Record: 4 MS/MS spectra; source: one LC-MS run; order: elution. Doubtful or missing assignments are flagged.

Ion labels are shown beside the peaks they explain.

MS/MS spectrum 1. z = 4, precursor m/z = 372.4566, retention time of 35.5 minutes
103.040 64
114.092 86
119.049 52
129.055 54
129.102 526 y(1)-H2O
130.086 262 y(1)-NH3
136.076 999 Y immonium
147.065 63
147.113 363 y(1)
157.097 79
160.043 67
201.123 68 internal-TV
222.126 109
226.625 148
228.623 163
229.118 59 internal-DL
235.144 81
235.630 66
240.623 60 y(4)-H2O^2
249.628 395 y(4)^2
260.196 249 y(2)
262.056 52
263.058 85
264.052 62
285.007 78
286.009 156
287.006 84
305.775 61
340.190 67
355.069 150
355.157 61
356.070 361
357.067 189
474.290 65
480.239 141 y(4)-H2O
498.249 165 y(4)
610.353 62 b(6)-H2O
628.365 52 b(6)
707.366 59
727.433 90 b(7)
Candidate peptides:
1. VKDLATVYVDVLK, carrying an aluminium ion in place of three protons (+23.958 Da) at an undetermined site - 40%

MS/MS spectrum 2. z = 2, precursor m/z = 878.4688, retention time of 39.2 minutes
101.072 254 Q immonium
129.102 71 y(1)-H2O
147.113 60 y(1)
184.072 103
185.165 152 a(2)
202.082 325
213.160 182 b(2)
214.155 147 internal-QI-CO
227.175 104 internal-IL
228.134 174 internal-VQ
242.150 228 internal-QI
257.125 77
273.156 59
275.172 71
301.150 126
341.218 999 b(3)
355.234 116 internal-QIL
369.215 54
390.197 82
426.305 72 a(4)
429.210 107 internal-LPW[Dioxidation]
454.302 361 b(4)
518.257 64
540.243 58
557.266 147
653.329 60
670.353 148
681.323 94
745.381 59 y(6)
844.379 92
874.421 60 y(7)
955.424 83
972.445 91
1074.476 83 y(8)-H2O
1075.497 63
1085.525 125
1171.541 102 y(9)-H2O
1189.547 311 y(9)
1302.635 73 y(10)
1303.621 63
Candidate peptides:
1. IVQILPW[Dioxidation]EQNEQVK - 90%

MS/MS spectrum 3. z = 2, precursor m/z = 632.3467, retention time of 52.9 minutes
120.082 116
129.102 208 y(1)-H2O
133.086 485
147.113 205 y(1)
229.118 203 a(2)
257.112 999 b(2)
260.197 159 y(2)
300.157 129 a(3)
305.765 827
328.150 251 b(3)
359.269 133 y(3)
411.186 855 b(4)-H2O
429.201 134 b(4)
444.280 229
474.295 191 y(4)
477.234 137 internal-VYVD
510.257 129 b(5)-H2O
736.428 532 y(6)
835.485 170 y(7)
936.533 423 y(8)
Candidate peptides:
1. [Formyl]-DLATVYVDVLK - 90%

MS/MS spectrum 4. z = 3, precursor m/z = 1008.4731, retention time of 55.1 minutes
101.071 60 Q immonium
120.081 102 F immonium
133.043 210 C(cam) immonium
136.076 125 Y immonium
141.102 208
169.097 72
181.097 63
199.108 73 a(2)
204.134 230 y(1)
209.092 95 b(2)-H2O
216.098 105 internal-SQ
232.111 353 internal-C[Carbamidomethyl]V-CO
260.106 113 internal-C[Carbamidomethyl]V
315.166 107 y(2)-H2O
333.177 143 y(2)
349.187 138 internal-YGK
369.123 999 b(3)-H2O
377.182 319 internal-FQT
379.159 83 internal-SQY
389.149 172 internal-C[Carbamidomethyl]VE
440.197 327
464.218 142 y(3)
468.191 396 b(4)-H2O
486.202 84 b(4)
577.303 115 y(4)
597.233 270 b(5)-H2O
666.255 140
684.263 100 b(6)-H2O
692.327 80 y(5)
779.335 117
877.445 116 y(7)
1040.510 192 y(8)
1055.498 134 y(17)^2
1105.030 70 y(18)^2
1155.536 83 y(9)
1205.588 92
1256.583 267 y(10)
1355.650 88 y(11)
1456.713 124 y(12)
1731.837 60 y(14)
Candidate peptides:
1. EPC[Carbamidomethyl]VESLVSQYFQTVTDYGKDLMEK[Carbamidomethyl] - 55%
2. EPC[Carbamidomethyl]VESLVSQYFQTVTDYGKDLME[Carbamidomethyl]K - 20%
Too few site-determining ions to place the modification firmly.

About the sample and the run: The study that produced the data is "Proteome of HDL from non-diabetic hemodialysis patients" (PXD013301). Taxonomy: Homo sapiens. The study characterises the protein composition of HDL particles isolated from plasma of non-diabetic hemodialysis patients and compares it with HDL from healthy potential kidney donors. Label-free quantification identifies HDL proteins that are more or less abundant in hemodialysis patients. Experimental condition: material: HDL from plasma; clinical group: hemodialysis, non-diabetic. The proteins were cleaved with trypsin. MS/MS acquired on Q Exactive.